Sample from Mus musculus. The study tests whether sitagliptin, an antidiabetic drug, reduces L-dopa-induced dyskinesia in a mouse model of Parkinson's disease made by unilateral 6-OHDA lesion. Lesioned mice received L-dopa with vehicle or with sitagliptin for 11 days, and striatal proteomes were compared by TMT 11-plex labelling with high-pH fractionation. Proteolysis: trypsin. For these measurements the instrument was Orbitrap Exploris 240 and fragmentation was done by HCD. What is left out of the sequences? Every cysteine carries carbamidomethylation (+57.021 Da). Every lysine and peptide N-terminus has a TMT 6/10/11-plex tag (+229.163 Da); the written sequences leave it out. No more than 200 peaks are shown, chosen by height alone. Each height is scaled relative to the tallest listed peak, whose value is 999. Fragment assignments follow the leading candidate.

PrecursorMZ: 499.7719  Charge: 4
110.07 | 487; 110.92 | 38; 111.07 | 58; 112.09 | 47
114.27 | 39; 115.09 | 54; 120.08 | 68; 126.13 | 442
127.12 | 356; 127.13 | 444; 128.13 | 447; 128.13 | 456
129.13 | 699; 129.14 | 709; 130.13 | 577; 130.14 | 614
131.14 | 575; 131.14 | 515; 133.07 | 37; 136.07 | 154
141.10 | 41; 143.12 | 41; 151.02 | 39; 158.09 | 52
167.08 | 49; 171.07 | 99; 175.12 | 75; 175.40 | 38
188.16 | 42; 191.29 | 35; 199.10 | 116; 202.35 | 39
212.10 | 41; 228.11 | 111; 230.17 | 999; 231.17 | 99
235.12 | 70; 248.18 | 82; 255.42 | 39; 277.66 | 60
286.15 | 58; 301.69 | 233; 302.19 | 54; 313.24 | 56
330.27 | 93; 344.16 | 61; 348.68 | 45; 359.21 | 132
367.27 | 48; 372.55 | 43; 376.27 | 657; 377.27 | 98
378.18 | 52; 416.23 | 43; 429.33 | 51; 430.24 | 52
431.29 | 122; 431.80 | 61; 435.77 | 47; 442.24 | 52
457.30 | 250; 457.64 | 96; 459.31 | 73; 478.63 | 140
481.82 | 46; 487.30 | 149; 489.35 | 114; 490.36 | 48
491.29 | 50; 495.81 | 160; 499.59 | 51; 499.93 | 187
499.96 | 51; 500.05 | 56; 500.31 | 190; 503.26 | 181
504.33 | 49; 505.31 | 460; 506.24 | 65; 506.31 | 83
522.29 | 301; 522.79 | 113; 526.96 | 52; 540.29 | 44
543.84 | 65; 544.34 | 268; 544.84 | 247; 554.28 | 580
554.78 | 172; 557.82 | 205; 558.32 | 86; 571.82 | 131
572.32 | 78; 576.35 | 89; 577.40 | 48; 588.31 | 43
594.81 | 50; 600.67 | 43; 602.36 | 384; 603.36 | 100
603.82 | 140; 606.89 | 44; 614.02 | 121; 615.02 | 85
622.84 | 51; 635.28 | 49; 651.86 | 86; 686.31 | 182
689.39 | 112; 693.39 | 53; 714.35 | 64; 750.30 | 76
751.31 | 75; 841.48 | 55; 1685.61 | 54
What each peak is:
230.17 cleaved tag
129.14 reporter ion
129.13 reporter ion
376.27 y(1)
130.14 reporter ion
554.28 b(5)++
130.13 reporter ion
131.14 reporter ion
131.14 reporter ion
505.31 y(2)
128.13 reporter ion
128.13 reporter ion
127.13 reporter ion
126.13 reporter ion
602.36 y(3)
127.12 reporter ion
301.69 y(3)++
686.31 b(4)-CH4SO
554.78 b(5)++ iso1
487.30 y(2)-H2O
603.82 b(6)++
359.21 b(1)
689.39 y(4)
603.36 y(3) iso1
231.17 cleaved tag iso1
377.27 y(1) iso1
506.31 y(2) iso1
750.30 b(4)
751.31 b(4) iso1
506.24 b(2)
302.19 y(3)++ iso1
442.24 b(2)-CH4SO
594.81 b(6)-H2O++
635.28 b(3)
Interpretation: EM[Oxidation]EDKVTSPEK
Estimated confidence: 0.99
Modified residues: oxidation on M2 | Formula: C77[13C]12H149N16[15N]3O29S | Monoisotopic mass: 1995.0803 Da | Precursor mass error: -10.9 ppm | Share of listed intensity explained: 61% | From protein: cAMP-regulated phosphoprotein 19 (Arpp19, P56212) | Protein's organism: Mus musculus | Observed mass: 1995.058 Da | Residues the ladder does not order: none